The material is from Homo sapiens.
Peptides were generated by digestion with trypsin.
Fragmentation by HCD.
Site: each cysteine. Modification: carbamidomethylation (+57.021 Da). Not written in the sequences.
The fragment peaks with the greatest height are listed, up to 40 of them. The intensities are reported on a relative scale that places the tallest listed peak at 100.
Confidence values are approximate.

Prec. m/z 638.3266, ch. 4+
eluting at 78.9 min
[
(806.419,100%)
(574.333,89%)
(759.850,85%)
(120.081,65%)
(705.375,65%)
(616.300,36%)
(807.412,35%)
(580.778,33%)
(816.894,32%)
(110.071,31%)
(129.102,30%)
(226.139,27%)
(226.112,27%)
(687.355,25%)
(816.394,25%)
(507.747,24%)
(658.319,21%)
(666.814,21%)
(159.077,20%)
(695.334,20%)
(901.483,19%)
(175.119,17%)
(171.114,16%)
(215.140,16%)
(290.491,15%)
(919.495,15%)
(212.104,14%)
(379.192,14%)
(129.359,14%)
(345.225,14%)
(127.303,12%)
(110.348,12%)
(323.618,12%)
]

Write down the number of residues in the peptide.
The peptide is 22 residues long.

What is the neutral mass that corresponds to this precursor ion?
Multiplying (m/z − 1.00728) by 4 gives a neutral mass of 2549.277 Da.

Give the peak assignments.
175.12 y1 +R, 345.23 y3 +VA, 574.33 y5 +TQ, 705.38 y6 +M, 806.42 y7 +T, 919.50 y8 +L, 580.78 b9 2+, 616.30 b10 2+ +A, 666.81 b11 2+ +T, 695.33 b12 2+ +G, 759.85 b13 2+ +E, 816.39 b14 2+ +L, 687.36 y6-H2O, 901.48 y8-H2O, 658.32 b11-NH3 2+, 159.08 TG internal, 171.11 VA internal, 215.14 LT internal, 110.07 imm. H, 120.08 imm. F, 816.89 b14 2+ 13C

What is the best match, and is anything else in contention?
FRQESHVEFATGELLTMTQVAR
Chance of being right: 99%
Other possibilities: none in contention

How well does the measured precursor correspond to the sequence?
Calc. m/z 638.3247, error +3.0 ppm.

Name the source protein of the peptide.
Hemicentin-2 (HMCN2, Q8NDA2), residues 4496 to 4517.

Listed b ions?
b9, b10, b11, b12, b13 and b14.

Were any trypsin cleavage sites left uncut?
1, C-terminal to R2.